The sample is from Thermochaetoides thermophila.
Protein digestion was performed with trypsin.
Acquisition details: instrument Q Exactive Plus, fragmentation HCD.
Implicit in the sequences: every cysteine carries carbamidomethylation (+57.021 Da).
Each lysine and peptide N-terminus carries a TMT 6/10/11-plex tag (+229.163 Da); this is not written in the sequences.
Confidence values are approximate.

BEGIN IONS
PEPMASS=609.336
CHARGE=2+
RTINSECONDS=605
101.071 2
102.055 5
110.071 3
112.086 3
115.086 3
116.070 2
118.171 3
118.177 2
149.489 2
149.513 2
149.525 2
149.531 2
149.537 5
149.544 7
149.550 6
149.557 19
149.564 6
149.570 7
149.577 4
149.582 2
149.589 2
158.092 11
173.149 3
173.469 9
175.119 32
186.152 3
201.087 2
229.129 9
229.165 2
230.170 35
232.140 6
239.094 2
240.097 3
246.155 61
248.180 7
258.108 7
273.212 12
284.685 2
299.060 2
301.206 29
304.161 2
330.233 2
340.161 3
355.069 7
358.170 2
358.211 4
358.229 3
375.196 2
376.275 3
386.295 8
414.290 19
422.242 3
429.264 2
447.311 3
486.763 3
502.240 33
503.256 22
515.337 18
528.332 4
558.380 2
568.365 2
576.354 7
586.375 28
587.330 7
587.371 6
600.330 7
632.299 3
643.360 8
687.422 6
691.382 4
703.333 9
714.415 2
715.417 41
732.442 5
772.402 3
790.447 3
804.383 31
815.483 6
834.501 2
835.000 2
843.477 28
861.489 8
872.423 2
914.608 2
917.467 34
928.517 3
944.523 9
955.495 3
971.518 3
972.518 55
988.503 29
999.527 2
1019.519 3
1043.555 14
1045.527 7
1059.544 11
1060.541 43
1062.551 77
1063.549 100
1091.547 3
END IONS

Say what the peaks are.
175.119 [y1 +R], 246.155 [y2 +A], 375.196 [y3 +E], 503.256 [y4 +Q], 632.299 [y5 +E], 703.333 [y6 +A], 804.383 [y7 +T], 917.467 [y8 +I], 301.206 [b1 +A], 414.290 [b2 +I], 515.337 [b3 +T], 586.375 [b4 +A], 715.417 [b5 +E], 843.477 [b6 +Q], 972.518 [b7 +E], 1043.555 [b8 +A], 158.092 [y1-NH3], 229.129 [y2-NH3], 358.170 [y3-NH3], 568.365 [b4-H2O], 955.495 [b7-NH3], 273.212 [a1], 386.295 [a2], 558.380 [a4], 687.422 [a5], 815.483 [a6], 944.523 [a7], 600.330 [precursor-H2O(2+)], 201.087 [internal AE], 240.097 [internal EQ-H2O], 258.108 [internal EQ], 101.071 [imm(Q)], 102.055 [imm(E)], 112.086 [imm(R-NH3)], 230.170 [whole tag]

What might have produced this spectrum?
AITAEQEAR
Match probability: 99%

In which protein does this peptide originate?
carnosine N-methyltransferase (CTHT_0068100, G0SGZ4, Chaetomium thermophilum), residues 157 to 165.

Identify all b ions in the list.
b1, b2, b3, b4, b5, b6, b7 and b8.

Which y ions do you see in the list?
y1, y2, y3, y4, y5, y6, y7 and y8.